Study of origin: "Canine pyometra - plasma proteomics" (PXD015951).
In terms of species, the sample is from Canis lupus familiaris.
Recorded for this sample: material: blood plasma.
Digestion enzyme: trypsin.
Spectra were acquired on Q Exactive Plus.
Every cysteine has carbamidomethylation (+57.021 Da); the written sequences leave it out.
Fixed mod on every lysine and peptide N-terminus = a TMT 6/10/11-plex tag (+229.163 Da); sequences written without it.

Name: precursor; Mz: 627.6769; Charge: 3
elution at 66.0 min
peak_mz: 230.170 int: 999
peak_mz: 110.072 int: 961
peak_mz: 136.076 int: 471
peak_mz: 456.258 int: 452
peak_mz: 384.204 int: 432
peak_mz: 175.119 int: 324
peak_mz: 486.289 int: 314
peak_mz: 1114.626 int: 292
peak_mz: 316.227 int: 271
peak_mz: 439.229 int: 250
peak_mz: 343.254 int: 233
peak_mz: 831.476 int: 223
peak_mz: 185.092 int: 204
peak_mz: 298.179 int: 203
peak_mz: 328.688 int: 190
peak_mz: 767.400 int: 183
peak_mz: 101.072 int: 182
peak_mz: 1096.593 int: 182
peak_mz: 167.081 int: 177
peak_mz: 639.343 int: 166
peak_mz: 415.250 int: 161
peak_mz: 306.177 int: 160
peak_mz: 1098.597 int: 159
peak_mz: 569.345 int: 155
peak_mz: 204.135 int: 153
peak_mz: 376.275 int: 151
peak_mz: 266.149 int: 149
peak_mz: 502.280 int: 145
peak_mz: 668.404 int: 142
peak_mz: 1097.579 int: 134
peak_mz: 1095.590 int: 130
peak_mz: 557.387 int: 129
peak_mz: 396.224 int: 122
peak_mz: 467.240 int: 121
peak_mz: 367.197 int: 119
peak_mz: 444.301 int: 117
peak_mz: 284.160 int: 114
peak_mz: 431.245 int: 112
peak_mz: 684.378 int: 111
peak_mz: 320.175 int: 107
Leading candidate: GQAH[Oxidation]QPSVYVLPPSR, more likely than not
Explained peaks: 101.07: imm. Q, 110.07: imm. H, 136.08: imm. Y, 167.08: int PS-H2O, 175.12: y1+, 185.09: int PS, 230.17: cleaved tag, 266.15: int PSV-H2O, 284.16: int PSV, 320.18: b4++, 384.20: b5++, 415.25: b2+, 439.23: y4-NH3+, 456.26: y4+, 467.24: b7-H2O++, 486.29: b3+, 569.35: y5+, 639.34: b4+, 668.40: y6+, 767.40: b5+, 831.48: y7+, 1114.63: y10+